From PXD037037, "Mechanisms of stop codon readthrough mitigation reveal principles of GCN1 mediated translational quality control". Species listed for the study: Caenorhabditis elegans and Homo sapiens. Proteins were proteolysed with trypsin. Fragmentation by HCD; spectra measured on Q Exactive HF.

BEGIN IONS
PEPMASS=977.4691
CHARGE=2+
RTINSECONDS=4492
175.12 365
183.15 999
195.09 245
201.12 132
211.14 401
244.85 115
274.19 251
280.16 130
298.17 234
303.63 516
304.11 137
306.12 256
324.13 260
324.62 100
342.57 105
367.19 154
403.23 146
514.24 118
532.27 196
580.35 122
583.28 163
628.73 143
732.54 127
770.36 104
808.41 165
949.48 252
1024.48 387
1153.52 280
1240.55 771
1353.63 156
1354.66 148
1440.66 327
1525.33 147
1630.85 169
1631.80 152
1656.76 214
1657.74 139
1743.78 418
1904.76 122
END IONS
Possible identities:
  PLSSESLSESEYIEEVR (99%)
Formula: C83H132N20O34 | Organism: Homo sapiens | Observed mass: 1952.924 Da | Order not fixed by the main ion series: P1-L2, S4-E5, S10-E11, Y12-I13
What each peak is: y1 at 175.12; y2 at 274.19; y3 at 403.23; y4 at 532.27; y6 at 808.41; y8 at 1024.48; y9 at 1153.52; y10 at 1240.55; y11 at 1353.63; y12 at 1440.66; y14 at 1656.76; y15 at 1743.78; b2 at 211.14; b3 at 298.17; b5 at 514.24; b3-H2O at 280.16; b4-H2O at 367.19; b6-H2O at 583.28; a2 at 183.15; internal LS at 201.12; internal SSE at 304.11